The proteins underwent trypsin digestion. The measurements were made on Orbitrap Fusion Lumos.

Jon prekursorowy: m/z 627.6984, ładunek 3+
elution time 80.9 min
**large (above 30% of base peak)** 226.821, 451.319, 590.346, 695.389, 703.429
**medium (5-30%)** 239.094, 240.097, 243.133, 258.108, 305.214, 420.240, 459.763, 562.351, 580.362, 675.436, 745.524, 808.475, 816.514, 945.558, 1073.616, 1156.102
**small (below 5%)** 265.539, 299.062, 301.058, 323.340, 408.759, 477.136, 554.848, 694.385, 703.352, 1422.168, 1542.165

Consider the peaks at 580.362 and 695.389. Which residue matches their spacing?
The difference is 115.027, which corresponds to aspartate (D), residue mass 115.027.

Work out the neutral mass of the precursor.
With 1.00728 as the proton mass, (m/z − 1.00728) × 3 = 1880.073 Da.

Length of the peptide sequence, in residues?
Length: 11 residues.

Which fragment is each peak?
y1 +K[TMTpro]	451.319
y2 +E	580.362
y3 +D	695.389
y4 +I	808.475
b1 +[TMTpro]-D	420.240
b3 +LG	590.346
b4 +L	703.429
b5 +I	816.514
b6 +E	945.558
b7 +Q	1073.616
y5-H2O++	459.763
a3	562.351
a4	675.436
internal EQ-H2O	240.097
internal IE	243.133
internal EQ	258.108
intact tag	305.214

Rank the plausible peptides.
* [TMTpro]-DLGLIEQIDEK[TMTpro] (prob. 0.99)

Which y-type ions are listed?
y1, y2, y3 and y4.